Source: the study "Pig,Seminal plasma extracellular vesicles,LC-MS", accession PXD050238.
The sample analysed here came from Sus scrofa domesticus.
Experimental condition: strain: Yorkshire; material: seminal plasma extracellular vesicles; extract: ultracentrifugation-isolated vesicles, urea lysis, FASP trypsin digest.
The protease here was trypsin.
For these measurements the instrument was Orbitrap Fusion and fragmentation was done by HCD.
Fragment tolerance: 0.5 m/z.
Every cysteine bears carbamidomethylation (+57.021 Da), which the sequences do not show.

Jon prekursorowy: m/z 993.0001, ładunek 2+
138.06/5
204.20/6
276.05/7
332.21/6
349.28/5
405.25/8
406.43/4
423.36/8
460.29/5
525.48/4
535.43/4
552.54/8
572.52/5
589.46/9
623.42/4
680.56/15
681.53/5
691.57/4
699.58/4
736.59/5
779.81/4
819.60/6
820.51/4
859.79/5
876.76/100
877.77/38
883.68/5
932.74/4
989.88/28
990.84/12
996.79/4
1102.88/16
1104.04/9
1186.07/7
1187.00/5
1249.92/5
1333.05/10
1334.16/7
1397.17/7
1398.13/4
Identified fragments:
| m/z | ion |
|---|---|
| 332.21 | b3 |
| 423.36 | y3 |
| 460.29 | b4 |
| 535.43 | y4-NH3 |
| 552.54 | y4 |
| 572.52 | b5-NH3 |
| 589.46 | b5 |
| 623.42 | y5 |
| 680.56 | y6 |
| 681.53 | y6 13C |
| 736.59 | b6 |
| 779.81 | y7 |
| 859.79 | y8-NH3 |
| 876.76 | y8 |
| 877.77 | y8 13C |
| 883.68 | b7 |
| 989.88 | y9 |
| 990.84 | y9 13C |
| 996.79 | b8 |
| 1102.88 | y10 |
| 1104.04 | y10 13C |
| 1249.92 | y11 |
Proposed peptide: LAM(ox)QEFM(ox)ILPVGAETFR
Estimated confidence: 99%
Theoretical neutral mass: 1983.9798 Da | Mass error: +2.9 ppm | Intensity explained: 75% | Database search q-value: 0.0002 | From protein: phosphopyruvate hydratase (ENO1, A0A0B8RSY9) | Species: Sus scrofa | Precursor neutral mass: 1983.986 Da | Order taken from the database: L1-M3, T15-R17